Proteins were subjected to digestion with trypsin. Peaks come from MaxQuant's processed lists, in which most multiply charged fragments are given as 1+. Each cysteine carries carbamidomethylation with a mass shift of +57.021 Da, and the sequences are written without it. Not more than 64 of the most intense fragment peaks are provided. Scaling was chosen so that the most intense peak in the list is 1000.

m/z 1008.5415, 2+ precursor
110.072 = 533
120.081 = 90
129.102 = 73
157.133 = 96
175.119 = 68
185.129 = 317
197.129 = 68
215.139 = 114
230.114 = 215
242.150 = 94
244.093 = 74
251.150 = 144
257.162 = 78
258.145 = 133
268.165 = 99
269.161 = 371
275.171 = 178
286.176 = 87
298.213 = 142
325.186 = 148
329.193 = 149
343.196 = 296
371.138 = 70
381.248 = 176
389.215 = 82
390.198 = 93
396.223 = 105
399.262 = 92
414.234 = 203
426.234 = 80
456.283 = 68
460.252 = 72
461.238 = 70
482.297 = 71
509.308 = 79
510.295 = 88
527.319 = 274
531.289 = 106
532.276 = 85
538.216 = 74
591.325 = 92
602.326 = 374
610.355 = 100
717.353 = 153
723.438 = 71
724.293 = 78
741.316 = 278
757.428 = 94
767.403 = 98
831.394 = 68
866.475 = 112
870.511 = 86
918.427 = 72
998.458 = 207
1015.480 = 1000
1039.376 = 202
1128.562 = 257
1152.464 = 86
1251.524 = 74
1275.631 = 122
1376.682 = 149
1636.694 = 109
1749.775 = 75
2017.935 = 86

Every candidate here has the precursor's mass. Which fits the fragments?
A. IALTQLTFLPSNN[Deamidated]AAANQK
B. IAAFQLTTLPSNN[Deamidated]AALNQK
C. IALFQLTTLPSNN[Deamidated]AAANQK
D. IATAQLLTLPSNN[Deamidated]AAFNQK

The peptide is IALTQLTFLPSNN[Deamidated]AAANQK (A). Matching the b and y ions to the spectrum gives 16 for A, 4 for B, 12 for C and 4 for D.

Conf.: 0.95
Peak labels:
m/z 1015.48: y10
m/z 602.33: y6
m/z 185.13: b2
m/z 343.20: int. LTQ
m/z 527.32: b5
m/z 1128.56: y11
m/z 230.11: int. TQ
m/z 998.46: y10-17
m/z 414.23: int. ALTQ
m/z 275.17: y2
m/z 381.25: b4-18
m/z 717.35: y7
m/z 1376.68: y13
m/z 325.19: int. LTQ-18
m/z 298.21: b3
m/z 258.15: y2-17
m/z 1275.63: y12
m/z 215.14: int. LT
m/z 531.29: y5
m/z 268.17: int. ALT-18
m/z 157.13: a2
m/z 242.15: int. QL
m/z 399.26: b4
m/z 120.08: F immonium
m/z 510.30: b5-17
m/z 286.18: int. ALT
m/z 870.51: b8-18
m/z 389.22: y3
m/z 509.31: b5-18
m/z 257.16: y2-18
m/z 129.10: y1-18
m/z 460.25: y4
m/z 918.43: y9
m/z 723.44: b7-18
m/z 831.39: y8
m/z 456.28: int. LTQL
m/z 197.13: int. LT-18